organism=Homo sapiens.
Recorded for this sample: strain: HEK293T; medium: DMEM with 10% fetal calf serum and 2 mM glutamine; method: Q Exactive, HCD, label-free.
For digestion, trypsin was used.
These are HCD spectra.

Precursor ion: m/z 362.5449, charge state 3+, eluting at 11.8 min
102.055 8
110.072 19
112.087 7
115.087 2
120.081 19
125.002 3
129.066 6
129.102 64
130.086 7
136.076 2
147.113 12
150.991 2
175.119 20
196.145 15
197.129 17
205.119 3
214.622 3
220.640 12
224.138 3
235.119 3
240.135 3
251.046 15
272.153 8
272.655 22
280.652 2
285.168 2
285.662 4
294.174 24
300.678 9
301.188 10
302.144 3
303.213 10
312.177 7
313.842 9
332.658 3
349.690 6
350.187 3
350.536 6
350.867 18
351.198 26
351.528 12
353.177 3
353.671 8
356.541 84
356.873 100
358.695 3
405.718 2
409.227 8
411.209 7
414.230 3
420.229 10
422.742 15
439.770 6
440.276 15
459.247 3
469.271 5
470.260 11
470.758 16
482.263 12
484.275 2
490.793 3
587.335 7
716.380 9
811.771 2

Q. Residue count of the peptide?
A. Length: 8 residues.

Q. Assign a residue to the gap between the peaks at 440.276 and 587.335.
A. The gap is 147.059, which matches phenylalanine (F), residue mass 147.068.

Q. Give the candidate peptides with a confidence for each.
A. {"QIKEFHRK": "99%"}

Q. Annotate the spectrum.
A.
p-NH3^3+ 356.87
p-H2O^3+ 356.54
y1-H2O 129.10
y4^2+ 294.17
Imm-H 110.07
Imm-F 120.08
y3 440.28
y6^2+ 422.74
b4-NH3 482.26
y3^2+ 220.64
y1 147.11
b7^2+ 470.26
y2 303.21
y5 716.38
Imm-E 102.06
y1-NH3 130.09
Imm-R-NH3 112.09
y4 587.34
y5-H2O^2+ 349.69
y4-NH3^2+ 285.66
y5^2+ 358.70
b2-H2O 224.14
y6-NH3^2+ 414.23

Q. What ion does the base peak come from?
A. m/z 356.873 represents p-NH3^3+, namely the whole peptide after loss of ammonia.

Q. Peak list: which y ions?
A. y1, y2, y3, y4, y5 and y6.

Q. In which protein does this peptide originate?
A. Splicing factor 3A subunit 3 (SF3A3, Q12874), residues 90 to 97.